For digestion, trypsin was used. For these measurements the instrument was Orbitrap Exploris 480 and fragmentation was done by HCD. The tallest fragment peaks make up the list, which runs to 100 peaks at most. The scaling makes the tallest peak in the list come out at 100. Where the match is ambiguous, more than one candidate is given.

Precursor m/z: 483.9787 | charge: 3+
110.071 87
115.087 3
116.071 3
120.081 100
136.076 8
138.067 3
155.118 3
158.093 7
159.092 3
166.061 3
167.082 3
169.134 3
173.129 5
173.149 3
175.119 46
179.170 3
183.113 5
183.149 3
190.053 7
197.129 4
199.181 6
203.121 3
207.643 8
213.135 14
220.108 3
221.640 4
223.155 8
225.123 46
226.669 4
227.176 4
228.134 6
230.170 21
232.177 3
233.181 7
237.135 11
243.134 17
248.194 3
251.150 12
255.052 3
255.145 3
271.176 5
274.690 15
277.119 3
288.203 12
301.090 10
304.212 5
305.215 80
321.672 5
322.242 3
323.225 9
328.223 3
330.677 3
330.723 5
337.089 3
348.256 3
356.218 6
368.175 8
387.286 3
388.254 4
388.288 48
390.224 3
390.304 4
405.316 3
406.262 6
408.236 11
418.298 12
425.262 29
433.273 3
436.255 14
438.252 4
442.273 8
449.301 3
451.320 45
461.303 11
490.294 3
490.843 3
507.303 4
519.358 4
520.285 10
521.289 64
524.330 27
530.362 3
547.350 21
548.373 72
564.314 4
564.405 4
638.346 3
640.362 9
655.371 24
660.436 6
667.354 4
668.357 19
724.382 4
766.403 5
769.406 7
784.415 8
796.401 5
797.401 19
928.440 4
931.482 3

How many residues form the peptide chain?
Length: 7 residues.

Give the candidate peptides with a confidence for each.
- [Acetyl]-SLLNK[TMTpro]PK[TMTpro]	0.95

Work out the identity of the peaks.
225.123: b2-H2O+ | 243.134: b2+ | 274.690: y2++ | 305.215: cleaved tag | 328.223: a3+ | 356.218: b3+ | 451.320: y1+ | 490.843: y3++ | 530.362: y2-H2O+ | 548.373: y2+

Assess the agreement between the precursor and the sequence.
m/z calculated: 483.9810. Resulting error: -4.8 ppm.

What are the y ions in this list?
y1, y2 and y3.

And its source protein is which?
Small nuclear ribonucleoprotein Sm D2 (SNRPD2, P62316), residues 2 to 8.